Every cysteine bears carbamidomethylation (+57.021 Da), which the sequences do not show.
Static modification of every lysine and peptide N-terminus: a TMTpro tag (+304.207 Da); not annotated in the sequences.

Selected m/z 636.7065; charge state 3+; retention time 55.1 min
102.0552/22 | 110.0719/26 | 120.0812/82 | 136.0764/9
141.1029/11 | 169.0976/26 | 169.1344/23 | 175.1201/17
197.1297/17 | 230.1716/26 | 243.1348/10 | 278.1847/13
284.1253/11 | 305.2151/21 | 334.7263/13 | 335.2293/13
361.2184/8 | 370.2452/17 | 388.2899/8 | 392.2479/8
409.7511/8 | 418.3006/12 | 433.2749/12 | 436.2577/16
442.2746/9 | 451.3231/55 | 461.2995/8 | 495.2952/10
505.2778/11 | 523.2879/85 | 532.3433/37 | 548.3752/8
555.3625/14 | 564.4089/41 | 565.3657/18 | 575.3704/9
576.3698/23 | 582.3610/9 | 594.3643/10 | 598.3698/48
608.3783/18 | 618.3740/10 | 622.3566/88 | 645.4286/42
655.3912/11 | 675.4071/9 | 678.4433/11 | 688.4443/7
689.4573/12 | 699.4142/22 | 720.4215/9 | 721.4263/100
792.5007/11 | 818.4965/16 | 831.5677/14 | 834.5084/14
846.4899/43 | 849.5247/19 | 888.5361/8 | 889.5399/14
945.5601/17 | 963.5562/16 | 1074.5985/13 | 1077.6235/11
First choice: SMVVIEVFTPVVQR
Certainty: very high
Mods: only the fixed ones; Formula: C81[13C]7H147N19[15N]2O23S; Explained intensity: 50%; Taxon: Mus musculus; Precursor neutral mass: 1907.098 Da; Order not shown by the fragments: P10-Q13
What each peak is: y1 at 175.1201; y5 at 598.3698; y6 at 699.4142; y7 at 846.4899; y8 at 945.5601; y9 at 1074.5985; b1 at 392.2479; b2 at 523.2879; b3 at 622.3566; b4 at 721.4263; b5 at 834.5084; b6 at 963.5562; b2-H2O at 505.2778; a2 at 495.2952; a3 at 594.3643; internal PV-CO at 169.1344; internal PV at 197.1297; internal IE at 243.1348; immonium E at 102.0552; immonium F at 120.0812; cleaved tag at 305.2151
Apparently also in the isolation window: GAVLFGLDPAVIK, 3+, precursor 636.74. Ions: b2 at 433.2749; y1 at 451.3231; b3 at 532.3433; y2 at 564.4089; b4 at 645.4286; b5 at 792.5007; y5 at 831.5677; b6 at 849.5247; b8 at 1077.6235

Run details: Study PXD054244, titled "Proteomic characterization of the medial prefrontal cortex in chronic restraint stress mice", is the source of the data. Sample species: Mus musculus. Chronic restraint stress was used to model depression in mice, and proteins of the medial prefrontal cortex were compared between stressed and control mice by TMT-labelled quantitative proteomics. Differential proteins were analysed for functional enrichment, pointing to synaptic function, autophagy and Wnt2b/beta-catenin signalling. The peptides result from digestion with trypsin. Mass spectrometer used: Orbitrap Fusion Lumos.